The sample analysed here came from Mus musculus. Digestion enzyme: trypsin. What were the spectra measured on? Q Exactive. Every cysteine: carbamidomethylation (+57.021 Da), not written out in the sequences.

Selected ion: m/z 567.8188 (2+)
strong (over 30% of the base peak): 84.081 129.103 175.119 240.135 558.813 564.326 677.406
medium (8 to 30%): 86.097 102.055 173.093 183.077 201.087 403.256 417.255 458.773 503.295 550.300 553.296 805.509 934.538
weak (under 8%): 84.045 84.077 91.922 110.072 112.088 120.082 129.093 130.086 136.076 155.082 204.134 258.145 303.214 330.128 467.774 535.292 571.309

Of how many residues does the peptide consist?
The peptide has 9 residues.

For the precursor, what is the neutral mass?
M = (m/z − 1.00728) × 2 = 1133.623 Da.

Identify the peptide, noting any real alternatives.
EAEKIFNKR (99%)

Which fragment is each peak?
{"84.045": "imm. E-H2O", "84.081": "imm. K-NH3", "86.097": "imm. L/I", "102.055": "a1+", "112.088": "imm. R-NH3", "120.082": "imm. F", "173.093": "a2+", "175.119": "y1+", "183.077": "b2-H2O+", "201.087": "b2+", "240.135": "EK-H2O internal", "258.145": "EK internal", "303.214": "y2+", "330.128": "b3+", "403.256": "y6++", "417.255": "y3+", "458.773": "y7-H2O++", "467.774": "y7++", "503.295": "y8++", "553.296": "b5-H2O+", "558.813": "precursor-H2O++", "564.326": "y4+", "571.309": "b5+", "677.406": "y5+", "805.509": "y6+", "934.538": "y7+"}